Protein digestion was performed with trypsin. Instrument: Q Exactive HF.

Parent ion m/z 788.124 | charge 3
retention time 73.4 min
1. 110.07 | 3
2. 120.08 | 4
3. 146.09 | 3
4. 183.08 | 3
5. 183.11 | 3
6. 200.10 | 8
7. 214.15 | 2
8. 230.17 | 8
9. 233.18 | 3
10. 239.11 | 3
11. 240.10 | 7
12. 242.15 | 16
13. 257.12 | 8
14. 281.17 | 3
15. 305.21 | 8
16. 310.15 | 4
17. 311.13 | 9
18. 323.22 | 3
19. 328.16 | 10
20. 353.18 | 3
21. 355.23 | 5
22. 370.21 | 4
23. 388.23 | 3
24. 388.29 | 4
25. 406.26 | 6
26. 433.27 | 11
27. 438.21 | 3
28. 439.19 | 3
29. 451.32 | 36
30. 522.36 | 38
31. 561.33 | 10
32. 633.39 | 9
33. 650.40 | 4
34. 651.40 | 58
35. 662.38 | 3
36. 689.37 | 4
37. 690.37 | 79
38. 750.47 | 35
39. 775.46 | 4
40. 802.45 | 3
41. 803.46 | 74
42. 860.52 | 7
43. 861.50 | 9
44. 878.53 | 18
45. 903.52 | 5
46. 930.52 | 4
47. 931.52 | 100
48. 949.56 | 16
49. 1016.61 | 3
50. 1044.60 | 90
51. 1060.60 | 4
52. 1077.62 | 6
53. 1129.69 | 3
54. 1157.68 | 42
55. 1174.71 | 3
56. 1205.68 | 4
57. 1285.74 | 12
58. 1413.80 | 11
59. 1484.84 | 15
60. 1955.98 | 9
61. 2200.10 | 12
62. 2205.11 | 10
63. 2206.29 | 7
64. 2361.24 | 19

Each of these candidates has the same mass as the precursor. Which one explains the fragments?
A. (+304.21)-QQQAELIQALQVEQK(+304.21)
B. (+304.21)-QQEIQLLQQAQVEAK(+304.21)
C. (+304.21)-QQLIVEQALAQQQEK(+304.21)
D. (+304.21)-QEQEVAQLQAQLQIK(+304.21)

The answer is (+304.21)-QQEIQLLQQAQVEAK(+304.21), option B.

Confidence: 0.99
Fragment matches: 200.10 internal QA, 214.15 internal IQ-CO, 242.15 internal IQ, 257.12 internal QQ, 305.21 cleaved tag, 328.16 internal QQA, 355.23 internal IQL, 370.21 internal LQQ, 433.27 b1, 451.32 y1, 522.36 y2, 561.33 b2, 633.39 y3-H2O, 651.40 y3, 662.38 a3, 690.37 b3, 750.47 y4, 775.46 a4, 803.46 b4, 860.52 y5-H2O, 861.50 y5-NH3, 878.53 y5, 903.52 a5, 931.52 b5, 949.56 y6, 1016.61 a6, 1044.60 b6, 1060.60 y7-NH3, 1077.62 y7, 1129.69 a7, 1157.68 b7, 1205.68 y8, 1285.74 b8, 1413.80 b9, 1484.84 b10